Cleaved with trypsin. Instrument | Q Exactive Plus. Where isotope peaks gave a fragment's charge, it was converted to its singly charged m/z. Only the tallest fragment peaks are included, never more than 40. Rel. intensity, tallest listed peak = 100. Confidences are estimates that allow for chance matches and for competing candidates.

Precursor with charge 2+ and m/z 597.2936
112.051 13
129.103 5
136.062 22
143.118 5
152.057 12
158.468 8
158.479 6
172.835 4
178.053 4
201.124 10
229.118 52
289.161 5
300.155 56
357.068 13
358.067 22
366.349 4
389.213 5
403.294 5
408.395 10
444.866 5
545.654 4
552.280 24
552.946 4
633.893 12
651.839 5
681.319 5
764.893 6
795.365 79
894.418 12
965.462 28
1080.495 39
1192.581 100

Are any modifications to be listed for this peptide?
Negative.

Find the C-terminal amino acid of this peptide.
K = lysine.

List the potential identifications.
IDAVNEYNQK
Assignment confidence: 0.99
Competing matches: none in contention

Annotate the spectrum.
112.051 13 unknown
129.103 5 y1-18
136.062 22 unknown
143.118 5 unknown
152.057 12 unknown
158.468 8 unknown
158.479 6 unknown
172.835 4 unknown
178.053 4 unknown
201.124 10 a2
229.118 52 b2
289.161 5 unknown
300.155 56 b3
357.068 13 unknown
358.067 22 unknown
366.349 4 unknown
389.213 5 y3
403.294 5 unknown
408.395 10 unknown
444.866 5 unknown
545.654 4 unknown
552.280 24 y4
552.946 4 unknown
633.893 12 unknown
651.839 5 unknown
681.319 5 y5
764.893 6 unknown
795.365 79 y6
894.418 12 y7
965.462 28 y8
1080.495 39 y9
1192.581 100 unknown

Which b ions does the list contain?
b2 and b3.

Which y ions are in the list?
y3, y4, y5, y6, y7, y8 and y9.

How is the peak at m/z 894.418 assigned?
mz=894.418; ion=y7; description=the last 7 residues (VNEYNQK), charge 1+